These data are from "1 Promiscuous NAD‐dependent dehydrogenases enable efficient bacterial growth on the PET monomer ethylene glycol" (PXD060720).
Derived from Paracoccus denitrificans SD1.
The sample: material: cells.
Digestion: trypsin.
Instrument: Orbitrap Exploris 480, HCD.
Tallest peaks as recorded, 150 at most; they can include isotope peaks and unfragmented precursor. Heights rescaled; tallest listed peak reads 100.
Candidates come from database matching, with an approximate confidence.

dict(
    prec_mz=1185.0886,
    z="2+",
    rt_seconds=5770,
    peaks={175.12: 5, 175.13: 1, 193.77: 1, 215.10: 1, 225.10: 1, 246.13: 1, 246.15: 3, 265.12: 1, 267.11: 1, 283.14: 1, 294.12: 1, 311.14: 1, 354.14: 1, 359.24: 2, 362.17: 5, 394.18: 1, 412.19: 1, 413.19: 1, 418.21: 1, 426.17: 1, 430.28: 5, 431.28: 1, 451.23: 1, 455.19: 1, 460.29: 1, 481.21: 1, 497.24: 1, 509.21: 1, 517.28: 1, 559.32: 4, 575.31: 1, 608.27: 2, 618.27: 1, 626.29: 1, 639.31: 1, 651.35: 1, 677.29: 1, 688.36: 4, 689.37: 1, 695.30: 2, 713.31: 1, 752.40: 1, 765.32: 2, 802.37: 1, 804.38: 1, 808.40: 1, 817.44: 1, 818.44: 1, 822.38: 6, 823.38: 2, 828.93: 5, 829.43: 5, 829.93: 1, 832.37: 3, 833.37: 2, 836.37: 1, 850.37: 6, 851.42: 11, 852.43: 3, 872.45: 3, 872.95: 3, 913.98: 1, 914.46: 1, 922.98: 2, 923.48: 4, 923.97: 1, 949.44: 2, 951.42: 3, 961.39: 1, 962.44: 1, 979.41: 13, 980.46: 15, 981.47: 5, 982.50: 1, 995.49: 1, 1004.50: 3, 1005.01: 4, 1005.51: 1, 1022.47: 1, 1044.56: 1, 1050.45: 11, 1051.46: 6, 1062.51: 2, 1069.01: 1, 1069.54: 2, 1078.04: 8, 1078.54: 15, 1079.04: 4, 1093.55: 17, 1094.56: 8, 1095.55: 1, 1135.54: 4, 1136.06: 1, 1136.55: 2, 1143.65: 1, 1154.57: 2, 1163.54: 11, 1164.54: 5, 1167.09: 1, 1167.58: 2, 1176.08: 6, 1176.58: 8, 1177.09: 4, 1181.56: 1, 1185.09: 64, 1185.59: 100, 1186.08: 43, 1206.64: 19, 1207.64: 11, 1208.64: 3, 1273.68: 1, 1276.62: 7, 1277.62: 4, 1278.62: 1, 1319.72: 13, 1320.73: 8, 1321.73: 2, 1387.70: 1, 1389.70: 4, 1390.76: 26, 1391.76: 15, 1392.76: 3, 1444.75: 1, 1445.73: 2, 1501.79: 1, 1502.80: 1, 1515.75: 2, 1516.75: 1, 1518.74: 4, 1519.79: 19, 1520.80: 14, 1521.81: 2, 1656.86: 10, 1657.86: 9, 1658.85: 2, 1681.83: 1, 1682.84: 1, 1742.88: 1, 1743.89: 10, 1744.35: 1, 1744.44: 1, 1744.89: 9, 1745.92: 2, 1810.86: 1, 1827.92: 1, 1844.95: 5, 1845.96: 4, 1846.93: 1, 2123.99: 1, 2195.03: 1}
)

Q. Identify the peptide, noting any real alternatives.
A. VDFYTSHEALLLEYEEALAR (99%)

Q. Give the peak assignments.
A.
175.12,y1
215.10,b2
225.10,internal-SH
246.15,y2
265.12,internal-YT
267.11,internal-HE
283.14,internal-FY-CO
311.14,internal-FY
354.14,internal-SHE
359.24,y3
362.17,b3
394.18,internal-FYT-H2O
412.19,internal-FYT
413.19,internal-FYT 13C
426.17,internal-DFY
430.28,y4
431.28,y4 13C
451.23,internal-HEAL
455.19,internal-TSHE
559.32,y5
608.27,b5-H2O
626.29,b5
688.36,y6
689.37,y6 13C
695.30,b6-H2O
713.31,b6
822.38,a7
823.38,a7 13C
828.93,y14^2
829.43,y14^2 13C
829.93,y14^2 13C2
832.37,b7-H2O
833.37,b7-H2O 13C
850.37,b7
851.42,y7
852.43,y7 13C
872.45,y15^2
872.95,y15^2 13C
913.98,y16-H2O^2
914.46,y16-NH3^2
922.98,y16^2
923.48,y16^2 13C
951.42,a8
979.41,b8
980.46,y8
995.49,y17-H2O^2
1004.50,y17^2
1005.01,y17^2 13C
1005.51,y17^2 13C2
1050.45,b9
1051.46,b9 13C
1062.51,b18^2
1069.54,y18-NH3^2
1078.04,y18^2
1078.54,y18^2 13C
1079.04,y18^2 13C2
1093.55,y9
1094.56,y9 13C
1095.55,y9 13C2
1135.54,y19^2
1163.54,b10
1164.54,b10 13C
1176.08,parent-H2O^2
1176.58,parent-H2O^2 13C
1177.09,parent-H2O^2 13C2
1185.09,parent^2
1185.59,parent^2 13C
1186.08,parent^2 13C2
1206.64,y10
1207.64,y10 13C
1208.64,y10 13C2
1276.62,b11
1277.62,b11 13C
1278.62,b11 13C2
1319.72,y11
1320.73,y11 13C
1321.73,y11 13C2
1389.70,b12
1390.76,y12
1391.76,y12 13C
1392.76,y12 13C2
1501.79,y13-H2O
1502.80,y13-H2O 13C
1518.74,b13
1519.79,y13
1520.80,y13 13C
1521.81,y13 13C2
1656.86,y14
1657.86,y14 13C
1658.85,y14 13C2
1743.89,y15
1744.89,y15 13C
1810.86,b15
1827.92,y16-NH3
1844.95,y16
1845.96,y16 13C
2123.99,b18